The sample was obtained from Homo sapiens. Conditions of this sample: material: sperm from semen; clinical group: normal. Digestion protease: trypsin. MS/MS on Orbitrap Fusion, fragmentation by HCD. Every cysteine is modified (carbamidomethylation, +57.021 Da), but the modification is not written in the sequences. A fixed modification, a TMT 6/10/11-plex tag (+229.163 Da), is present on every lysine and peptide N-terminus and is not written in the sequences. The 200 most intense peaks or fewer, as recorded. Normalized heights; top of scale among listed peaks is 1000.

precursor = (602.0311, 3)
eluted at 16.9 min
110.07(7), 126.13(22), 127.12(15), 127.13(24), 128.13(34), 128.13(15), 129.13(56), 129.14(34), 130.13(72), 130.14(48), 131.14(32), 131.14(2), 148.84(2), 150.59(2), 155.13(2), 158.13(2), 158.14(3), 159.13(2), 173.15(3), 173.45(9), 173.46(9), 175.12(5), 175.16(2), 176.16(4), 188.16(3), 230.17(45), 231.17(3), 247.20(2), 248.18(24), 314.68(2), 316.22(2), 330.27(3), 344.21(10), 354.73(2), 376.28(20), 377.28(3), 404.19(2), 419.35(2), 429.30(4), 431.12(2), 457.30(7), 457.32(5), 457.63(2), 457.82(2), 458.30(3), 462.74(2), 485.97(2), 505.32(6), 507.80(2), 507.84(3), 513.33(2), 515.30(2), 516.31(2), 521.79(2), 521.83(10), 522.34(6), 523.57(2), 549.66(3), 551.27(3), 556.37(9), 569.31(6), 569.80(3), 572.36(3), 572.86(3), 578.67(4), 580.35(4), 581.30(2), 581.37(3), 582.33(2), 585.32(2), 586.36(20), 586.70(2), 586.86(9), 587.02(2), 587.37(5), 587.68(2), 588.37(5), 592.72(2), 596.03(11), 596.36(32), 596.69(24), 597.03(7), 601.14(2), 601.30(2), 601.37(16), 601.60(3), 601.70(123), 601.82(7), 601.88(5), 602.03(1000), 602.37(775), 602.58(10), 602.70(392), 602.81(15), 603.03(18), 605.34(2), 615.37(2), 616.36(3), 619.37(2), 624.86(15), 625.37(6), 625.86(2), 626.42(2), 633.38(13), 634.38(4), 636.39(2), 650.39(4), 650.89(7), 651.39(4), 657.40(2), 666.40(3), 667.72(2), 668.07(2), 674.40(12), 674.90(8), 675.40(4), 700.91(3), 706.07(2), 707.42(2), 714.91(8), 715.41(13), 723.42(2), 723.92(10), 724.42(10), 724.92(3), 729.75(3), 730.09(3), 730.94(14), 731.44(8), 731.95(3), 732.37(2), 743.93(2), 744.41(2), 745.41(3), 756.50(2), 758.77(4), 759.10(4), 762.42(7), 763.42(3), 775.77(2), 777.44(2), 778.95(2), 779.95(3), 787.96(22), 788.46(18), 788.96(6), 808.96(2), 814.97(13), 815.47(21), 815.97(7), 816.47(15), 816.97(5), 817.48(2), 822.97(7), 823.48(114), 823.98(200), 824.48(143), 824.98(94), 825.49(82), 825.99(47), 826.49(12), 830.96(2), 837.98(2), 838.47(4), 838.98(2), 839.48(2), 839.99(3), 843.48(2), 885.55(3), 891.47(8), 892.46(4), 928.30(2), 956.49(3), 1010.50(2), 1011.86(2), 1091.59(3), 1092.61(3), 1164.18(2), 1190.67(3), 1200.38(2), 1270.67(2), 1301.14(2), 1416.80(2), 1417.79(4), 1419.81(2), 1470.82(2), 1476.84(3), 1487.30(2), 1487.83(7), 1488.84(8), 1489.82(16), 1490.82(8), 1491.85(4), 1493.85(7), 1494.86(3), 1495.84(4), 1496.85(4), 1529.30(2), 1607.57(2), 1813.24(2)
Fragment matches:
| m/z | ion |
|---|---|
| 376.28 | y1+ +K |
| 505.32 | y2+ +E |
| 633.38 | y3+ +Q |
| 762.42 | y4+ +E |
| 891.47 | y5+ +E |
| 624.86 | y6++ +K |
| 674.40 | y7++ +V |
| 730.94 | y8++ +L |
| 344.21 | b1+ +N |
| 457.30 | b2+ +L |
| 556.37 | b3+ +V |
| 457.32 | b4++ +K |
| 521.83 | b5++ +E |
| 586.36 | b6++ +E |
| 650.39 | b7++ +Q |
| 714.91 | b8++ +E |
| 615.37 | y3-H2O+ |
| 744.41 | y4-H2O+ |
| 316.22 | a1+ |
| 429.30 | a2+ |
| 596.03 | p-H2O+++ |
| 596.36 | p-NH3+++ |
| 602.03 | p+++ |
| 230.17 | intact tag |
| 126.13 | reporter |
| 127.12 | reporter |
| 127.13 | reporter |
| 128.13 | reporter |
| 128.13 | reporter |
| 129.13 | reporter |
| 129.14 | reporter |
| 130.13 | reporter |
| 130.14 | reporter |
| 131.14 | reporter |
| 131.14 | reporter |
| 231.17 | intact tag iso1 |
| 377.28 | y1+ iso1 |
| 457.82 | b4++ iso1 |
| 586.86 | b6++ iso1 |
| 587.37 | b6++ iso2 |
| 596.69 | p-NH3+++ iso1 |
| 597.03 | p-NH3+++ iso2 |
| 602.37 | p+++ iso1 |
| 602.70 | p+++ iso2 |
| 603.03 | p+++ iso3 |
| 625.37 | y6++ iso1 |
| 634.38 | y3+ iso1 |
| 674.90 | y7++ iso1 |
| 675.40 | y7++ iso2 |
| 715.41 | b8++ iso1 |
| 731.44 | y8++ iso1 |
| 731.95 | y8++ iso2 |
| 763.42 | y4+ iso1 |
| 892.46 | y5+ iso1 |
Potential peptides:
* NLVKEEQEK (0.99)
Molecular formula: C71[13C]12H141N16[15N]3O24
Bonds covered: 8 of 8
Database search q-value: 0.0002
From protein: ADP-ribosylation factor-binding protein GGA2 (GGA2, Q9UJY4)
Residues: 216-224
Taxon: Homo sapiens